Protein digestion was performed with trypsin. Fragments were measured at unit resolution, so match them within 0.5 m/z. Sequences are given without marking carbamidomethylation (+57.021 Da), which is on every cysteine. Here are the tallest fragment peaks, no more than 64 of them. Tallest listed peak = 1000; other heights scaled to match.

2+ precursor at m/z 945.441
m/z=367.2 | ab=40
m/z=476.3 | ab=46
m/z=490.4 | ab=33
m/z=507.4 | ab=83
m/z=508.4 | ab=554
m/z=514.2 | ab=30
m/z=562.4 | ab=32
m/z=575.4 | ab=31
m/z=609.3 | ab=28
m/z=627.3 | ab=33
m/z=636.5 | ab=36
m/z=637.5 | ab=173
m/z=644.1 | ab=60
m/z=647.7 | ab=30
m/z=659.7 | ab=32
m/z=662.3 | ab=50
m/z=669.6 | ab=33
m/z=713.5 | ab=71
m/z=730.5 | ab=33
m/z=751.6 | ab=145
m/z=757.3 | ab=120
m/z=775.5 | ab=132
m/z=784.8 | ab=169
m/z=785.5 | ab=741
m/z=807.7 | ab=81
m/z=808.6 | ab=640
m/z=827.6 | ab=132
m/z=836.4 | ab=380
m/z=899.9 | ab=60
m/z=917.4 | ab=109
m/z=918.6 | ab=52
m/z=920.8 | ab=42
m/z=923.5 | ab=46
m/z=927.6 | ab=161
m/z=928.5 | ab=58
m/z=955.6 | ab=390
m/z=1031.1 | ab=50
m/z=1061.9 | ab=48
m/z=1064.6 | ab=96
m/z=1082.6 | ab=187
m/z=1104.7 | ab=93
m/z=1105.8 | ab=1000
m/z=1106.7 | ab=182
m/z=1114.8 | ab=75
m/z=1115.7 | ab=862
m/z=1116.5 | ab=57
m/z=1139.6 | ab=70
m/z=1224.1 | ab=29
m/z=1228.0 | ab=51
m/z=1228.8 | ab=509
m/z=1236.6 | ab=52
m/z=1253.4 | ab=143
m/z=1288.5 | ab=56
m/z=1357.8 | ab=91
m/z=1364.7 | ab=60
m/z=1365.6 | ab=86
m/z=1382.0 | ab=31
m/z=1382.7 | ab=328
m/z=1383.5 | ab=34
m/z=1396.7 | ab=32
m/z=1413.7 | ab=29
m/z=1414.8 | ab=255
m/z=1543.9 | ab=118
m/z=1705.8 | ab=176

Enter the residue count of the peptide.
The peptide is 16 residues long.

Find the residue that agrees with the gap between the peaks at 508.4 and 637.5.
The step is 129.1; glutamate (E) has residue mass 129.0 and matches it.

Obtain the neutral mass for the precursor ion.
First m/z − 1.00728, then × 2: 1888.867 Da.

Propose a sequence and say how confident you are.
SMQEGELCFGNEPLLR(+10.01)
How sure: secure, 99%
Close rivals: none found

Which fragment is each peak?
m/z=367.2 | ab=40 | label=none
m/z=476.3 | ab=46 | label=b4
m/z=490.4 | ab=33 | label=y4-H2O
m/z=507.4 | ab=83 | label=none
m/z=508.4 | ab=554 | label=y4
m/z=514.2 | ab=30 | label=none
m/z=562.4 | ab=32 | label=none
m/z=575.4 | ab=31 | label=none
m/z=609.3 | ab=28 | label=none
m/z=627.3 | ab=33 | label=none
m/z=636.5 | ab=36 | label=none
m/z=637.5 | ab=173 | label=y5
m/z=644.1 | ab=60 | label=none
m/z=647.7 | ab=30 | label=none
m/z=659.7 | ab=32 | label=none
m/z=662.3 | ab=50 | label=b6
m/z=669.6 | ab=33 | label=none
m/z=713.5 | ab=71 | label=none
m/z=730.5 | ab=33 | label=none
m/z=751.6 | ab=145 | label=y6
m/z=757.3 | ab=120 | label=b7-H2O
m/z=775.5 | ab=132 | label=b7
m/z=784.8 | ab=169 | label=none
m/z=785.5 | ab=741 | label=none
m/z=807.7 | ab=81 | label=none
m/z=808.6 | ab=640 | label=y7
m/z=827.6 | ab=132 | label=y14-H2O 2+
m/z=836.4 | ab=380 | label=y14 2+
m/z=899.9 | ab=60 | label=none
m/z=917.4 | ab=109 | label=b8-H2O
m/z=918.6 | ab=52 | label=none
m/z=920.8 | ab=42 | label=none
m/z=923.5 | ab=46 | label=none
m/z=927.6 | ab=161 | label=none
m/z=928.5 | ab=58 | label=none
m/z=955.6 | ab=390 | label=y8
m/z=1031.1 | ab=50 | label=none
m/z=1061.9 | ab=48 | label=none
m/z=1064.6 | ab=96 | label=b9-H2O
m/z=1082.6 | ab=187 | label=b9
m/z=1104.7 | ab=93 | label=none
m/z=1105.8 | ab=1000 | label=none
m/z=1106.7 | ab=182 | label=none
m/z=1114.8 | ab=75 | label=none
m/z=1115.7 | ab=862 | label=y9
m/z=1116.5 | ab=57 | label=y9 M+1
m/z=1139.6 | ab=70 | label=b10
m/z=1224.1 | ab=29 | label=none
m/z=1228.0 | ab=51 | label=none
m/z=1228.8 | ab=509 | label=y10
m/z=1236.6 | ab=52 | label=b11-NH3
m/z=1253.4 | ab=143 | label=none
m/z=1288.5 | ab=56 | label=none
m/z=1357.8 | ab=91 | label=y11
m/z=1364.7 | ab=60 | label=b12-H2O
m/z=1365.6 | ab=86 | label=b12-NH3
m/z=1382.0 | ab=31 | label=none
m/z=1382.7 | ab=328 | label=b12
m/z=1383.5 | ab=34 | label=none
m/z=1396.7 | ab=32 | label=y12-H2O
m/z=1413.7 | ab=29 | label=none
m/z=1414.8 | ab=255 | label=y12
m/z=1543.9 | ab=118 | label=y13
m/z=1705.8 | ab=176 | label=b15

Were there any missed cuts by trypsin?
Count: 0.

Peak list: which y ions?
y4, y5, y6, y7, y8, y9, y10, y11, y12, y13 and y14.